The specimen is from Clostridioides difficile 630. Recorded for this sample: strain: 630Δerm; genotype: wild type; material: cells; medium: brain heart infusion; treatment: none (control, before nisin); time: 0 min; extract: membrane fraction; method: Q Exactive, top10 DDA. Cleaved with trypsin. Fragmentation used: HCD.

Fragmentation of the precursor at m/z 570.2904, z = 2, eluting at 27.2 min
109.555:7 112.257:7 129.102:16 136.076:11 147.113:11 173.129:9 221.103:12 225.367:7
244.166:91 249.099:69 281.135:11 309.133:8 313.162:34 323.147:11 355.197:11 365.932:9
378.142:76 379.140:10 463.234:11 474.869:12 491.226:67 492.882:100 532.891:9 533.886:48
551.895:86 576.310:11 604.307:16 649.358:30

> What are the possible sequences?
[Gln->pyro-Glu]-QHELIYEPK
Confidence: almost certain, 99%
Other contenders: nothing close

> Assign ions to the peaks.
129.102 y1-H2O, 136.076 Imm-Y, 147.113 y1, 221.103 a2, 244.166 y2, 249.099 b2, 355.197 y3-H2O, 378.142 b3, 463.234 a4, 491.226 b4, 604.307 b5, 649.358 y5

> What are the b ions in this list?
b2, b3, b4 and b5.

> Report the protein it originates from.
serine-type D-Ala-D-Ala carboxypeptidase (dacF1, Q182I4), residues 311 to 319.

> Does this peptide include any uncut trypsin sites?
Zero missed sites.

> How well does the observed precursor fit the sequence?
Since the calculated m/z is 570.2902, the error works out to +0.3 ppm.